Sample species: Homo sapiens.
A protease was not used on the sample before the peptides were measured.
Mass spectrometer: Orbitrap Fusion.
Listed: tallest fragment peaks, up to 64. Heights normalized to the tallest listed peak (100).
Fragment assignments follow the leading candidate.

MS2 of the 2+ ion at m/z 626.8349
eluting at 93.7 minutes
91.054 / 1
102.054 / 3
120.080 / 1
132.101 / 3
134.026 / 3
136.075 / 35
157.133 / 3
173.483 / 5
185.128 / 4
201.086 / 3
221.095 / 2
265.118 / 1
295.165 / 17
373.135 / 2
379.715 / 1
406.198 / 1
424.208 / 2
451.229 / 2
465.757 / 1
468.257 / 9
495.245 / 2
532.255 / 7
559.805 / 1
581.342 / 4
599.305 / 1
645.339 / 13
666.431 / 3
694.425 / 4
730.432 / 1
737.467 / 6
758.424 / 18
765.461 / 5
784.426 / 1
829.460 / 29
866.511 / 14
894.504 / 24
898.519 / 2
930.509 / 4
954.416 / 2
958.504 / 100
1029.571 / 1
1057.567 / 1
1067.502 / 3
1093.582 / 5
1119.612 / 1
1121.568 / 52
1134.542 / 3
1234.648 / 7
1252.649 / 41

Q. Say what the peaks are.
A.
132.101,y1 +L
295.165,y2 +Y
424.208,y3 +E
495.245,y4 +A
532.255,b4
645.339,b5 +I
758.424,b6 +L
379.715,b6++
829.460,b7 +A
958.504,b8 +E
1121.568,b9 +Y
406.198,y3-H2O
468.257,b4-CH4SO
581.342,b5-CH4SO
694.425,b6-CH4SO
765.461,b7-CH4SO
894.504,b8-CH4SO
1057.567,b9-CH4SO
730.432,a6
930.509,a8
157.133,int(LA-CO)
185.128,int(LA)
201.086,int(AE)
102.054,Imm-E
136.075,Imm-Y

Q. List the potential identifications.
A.
#1 RM(+15.99)LDILAEYL: 99%

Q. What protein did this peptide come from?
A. Chromodomain-helicase-DNA-binding protein 1 (CHD1, O14646), residues 815 to 824 (not unique: other genes encoding it, 1).

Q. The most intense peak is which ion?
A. The ion b8 accounts for m/z 958.504: the first 8 residues (RMLDILAE), charge 1+.

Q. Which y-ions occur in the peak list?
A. y1, y2, y3 and y4.

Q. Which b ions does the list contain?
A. b4, b5, b6, b7, b8 and b9.